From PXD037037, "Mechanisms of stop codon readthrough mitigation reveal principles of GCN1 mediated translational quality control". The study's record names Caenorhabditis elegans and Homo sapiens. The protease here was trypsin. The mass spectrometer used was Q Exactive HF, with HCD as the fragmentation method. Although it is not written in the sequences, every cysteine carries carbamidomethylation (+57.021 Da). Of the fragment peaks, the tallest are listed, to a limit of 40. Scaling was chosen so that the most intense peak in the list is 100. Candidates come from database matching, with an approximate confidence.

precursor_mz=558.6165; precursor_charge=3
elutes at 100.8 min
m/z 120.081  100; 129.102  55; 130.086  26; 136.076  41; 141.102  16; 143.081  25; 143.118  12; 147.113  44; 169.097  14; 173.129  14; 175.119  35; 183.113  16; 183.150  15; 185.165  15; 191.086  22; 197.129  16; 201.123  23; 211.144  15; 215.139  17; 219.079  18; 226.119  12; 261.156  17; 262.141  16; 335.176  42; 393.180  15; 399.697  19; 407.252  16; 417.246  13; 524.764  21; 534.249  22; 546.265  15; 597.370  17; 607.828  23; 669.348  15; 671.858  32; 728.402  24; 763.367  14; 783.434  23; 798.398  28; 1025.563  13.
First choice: LRHFDELEQIMDK, probability 99%
Molecular formula: C73H116N20O23S
Calculated mass: 1672.8243 Da
Mass error: +2.0 ppm
Share of listed intensity explained: 42%
Cleavages seen: 7 of 12
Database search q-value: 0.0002
Protein's organism: Caenorhabditis elegans
Observed mass: 1672.828 Da
Order taken from the database: L1-H3, F4-D5, E8-I10
Ion assignments: 120.08 is immonium F, 129.10 is y1-H2O, 130.09 is y1-NH3, 147.11 is y1, 262.14 is y2, 335.18 is b5++, 393.18 is y3, 399.70 is b6++, 407.25 is b3, 669.35 is b5, 763.37 is y6, 798.40 is b6
Likely interfering peptide: IRVLDEGLEISADNK, 3+, precursor 557.97. Ions: 261.16 is y2, 534.25 is y5, 597.37 is b5, 783.43 is b7, 1025.56 is b9